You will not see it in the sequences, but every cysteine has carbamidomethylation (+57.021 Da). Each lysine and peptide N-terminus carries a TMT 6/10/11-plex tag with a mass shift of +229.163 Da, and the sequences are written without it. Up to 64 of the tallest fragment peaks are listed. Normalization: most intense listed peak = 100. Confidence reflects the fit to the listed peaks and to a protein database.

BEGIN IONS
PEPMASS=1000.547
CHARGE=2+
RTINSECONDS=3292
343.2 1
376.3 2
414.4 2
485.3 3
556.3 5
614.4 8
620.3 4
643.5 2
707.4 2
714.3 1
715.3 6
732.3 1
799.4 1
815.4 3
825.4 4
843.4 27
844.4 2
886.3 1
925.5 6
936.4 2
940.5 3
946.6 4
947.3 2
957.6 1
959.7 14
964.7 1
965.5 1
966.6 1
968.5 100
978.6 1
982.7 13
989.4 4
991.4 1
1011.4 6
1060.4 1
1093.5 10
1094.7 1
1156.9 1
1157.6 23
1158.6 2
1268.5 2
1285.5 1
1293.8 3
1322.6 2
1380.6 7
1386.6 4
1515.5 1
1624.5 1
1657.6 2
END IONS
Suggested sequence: LAAETQPAPNASPM(+15.99)K - very strong
Share of listed intensity explained: 38%
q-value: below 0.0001
Source protein: Voltage-dependent N-type calcium channel subunit alpha-1B (Cacna1b, O55017)
Organism: Mus musculus
Peak identities: 414.4 (b2); 485.3 (b3); 614.4 (b4); 620.3 (y3); 707.4 (y4); 715.3 (b5); 815.4 (a6); 825.4 (b6-H2O); 843.4 (b6); 844.4 (b6 isotope); 940.5 (b7); 989.4 (y7); 1011.4 (b8); 1157.6 (y9); 1158.6 (y9 isotope); 1268.5 (y10-NH3); 1293.8 (b11); 1380.6 (b12); 1386.6 (y11)

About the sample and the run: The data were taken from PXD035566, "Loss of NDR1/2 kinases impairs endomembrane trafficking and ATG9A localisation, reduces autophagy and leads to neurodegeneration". Organism of origin: Mus musculus. Sample conditions: strain: C57BL/6J background; material: hippocampus; time: postnatal day 20; extract: total proteome (phospho-enrichment flow-through), high-pH reversed-phase fraction; tmt mix: 5 control and 5 Ndr1/2 double knockout hippocampi; fraction: high-pH fraction 4. Digest: trypsin. Fragmentation was carried out by CID, with Orbitrap Eclipse as the instrument. Expect fragment mass errors of up to 0.5 m/z.